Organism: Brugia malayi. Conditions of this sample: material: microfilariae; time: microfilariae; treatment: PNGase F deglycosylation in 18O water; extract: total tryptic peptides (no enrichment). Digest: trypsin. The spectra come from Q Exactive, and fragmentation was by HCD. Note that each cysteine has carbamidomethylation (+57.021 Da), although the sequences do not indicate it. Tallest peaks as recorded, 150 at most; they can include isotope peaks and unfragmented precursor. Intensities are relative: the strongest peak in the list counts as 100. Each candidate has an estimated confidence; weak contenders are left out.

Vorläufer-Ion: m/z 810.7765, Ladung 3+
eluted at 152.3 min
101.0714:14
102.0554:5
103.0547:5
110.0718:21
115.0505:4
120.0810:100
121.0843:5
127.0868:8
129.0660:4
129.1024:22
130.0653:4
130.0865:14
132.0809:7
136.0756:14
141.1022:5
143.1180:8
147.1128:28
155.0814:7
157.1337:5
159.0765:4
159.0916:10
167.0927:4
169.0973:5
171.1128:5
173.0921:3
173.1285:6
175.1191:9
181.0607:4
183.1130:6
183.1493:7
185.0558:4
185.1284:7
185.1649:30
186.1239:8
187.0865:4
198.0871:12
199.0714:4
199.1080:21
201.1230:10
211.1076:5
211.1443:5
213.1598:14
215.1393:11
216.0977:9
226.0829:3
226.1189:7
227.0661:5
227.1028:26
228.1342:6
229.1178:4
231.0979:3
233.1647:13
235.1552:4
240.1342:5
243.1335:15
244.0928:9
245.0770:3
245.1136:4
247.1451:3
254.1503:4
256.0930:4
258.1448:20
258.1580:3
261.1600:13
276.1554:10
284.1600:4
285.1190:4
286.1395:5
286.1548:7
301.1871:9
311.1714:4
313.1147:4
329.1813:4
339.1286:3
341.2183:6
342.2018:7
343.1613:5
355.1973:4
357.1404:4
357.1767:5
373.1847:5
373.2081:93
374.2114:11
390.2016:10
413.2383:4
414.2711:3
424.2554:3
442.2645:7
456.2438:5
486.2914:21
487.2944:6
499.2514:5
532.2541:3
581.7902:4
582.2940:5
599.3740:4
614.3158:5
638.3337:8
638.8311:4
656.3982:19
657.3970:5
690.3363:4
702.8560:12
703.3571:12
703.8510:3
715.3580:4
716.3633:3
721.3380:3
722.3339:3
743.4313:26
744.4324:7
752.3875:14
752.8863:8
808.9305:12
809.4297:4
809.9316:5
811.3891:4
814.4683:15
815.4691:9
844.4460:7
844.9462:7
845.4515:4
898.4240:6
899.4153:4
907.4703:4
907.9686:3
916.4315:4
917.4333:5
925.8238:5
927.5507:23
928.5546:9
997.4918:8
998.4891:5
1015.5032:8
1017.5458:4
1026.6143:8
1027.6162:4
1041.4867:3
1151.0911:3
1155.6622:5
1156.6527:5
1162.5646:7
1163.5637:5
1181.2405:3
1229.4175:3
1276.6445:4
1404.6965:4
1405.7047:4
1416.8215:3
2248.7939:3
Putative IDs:
1) IVQDSATNSVFLEVIASGLLPEK: high
Formula: C109H180N26O36 | Error: +1.0 ppm | Cleavages seen: 19 of 22 | Order taken from the database: I1-V2, S5-A6, N8-S9
Interpreted peaks: 101.0714: imm Q; 102.0554: imm E; 120.0810: imm F; 121.0843: imm F 13C; 129.1024: y1-H2O; 130.0865: y1-NH3; 143.1180: internal GL-CO; 147.1128: y1; 155.0814: internal AT-H2O; 157.1337: internal IA-CO; 159.0765: internal SA; 171.1128: internal GL; 173.0921: internal AT; 183.1493: internal LP-CO; 185.1284: internal IA; 185.1649: a2; 198.0871: internal TN-H2O; 199.1080: internal PE-CO; 201.1230: internal EV-CO; 211.1076: internal EV-H2O; 211.1443: internal LP; 213.1598: b2; 215.1393: internal LE-CO; 216.0977: internal TN; 227.1028: internal PE; 228.1342: internal VQ; 229.1178: internal EV; 233.1647: internal FL-CO; 243.1335: internal LE; 244.0928: internal QD; 247.1451: internal VF; 258.1448: y2-H2O; 261.1600: internal FL; 276.1554: y2; 329.1813: internal IASG; 341.2183: b3; 342.2018: internal LEV; 343.1613: internal VQD; 355.1973: y3-H2O; 373.2081: y3; 374.2114: y3 13C; 390.2016: internal FLE; 413.2383: internal EVIA; 456.2438: b4; 486.2914: y4; 487.2944: y4 13C; 599.3740: y5; 614.3158: b6; 656.3982: y6; 657.3970: y6 13C; 715.3580: b7; 716.3633: b7 13C; 743.4313: y7; 744.4324: y7 13C; 814.4683: y8; 815.4691: y8 13C; 898.4240: b9-H2O; 899.4153: b9-NH3; 916.4315: b9; 927.5507: y9; 928.5546: y9 13C; 997.4918: b10-H2O; 998.4891: b10-H2O 13C; 1015.5032: b10; 1026.6143: y10; 1027.6162: y10 13C; 1155.6622: y11; 1162.5646: b11; 1163.5637: b11 13C; 1404.6965: b13; 1405.7047: b13 13C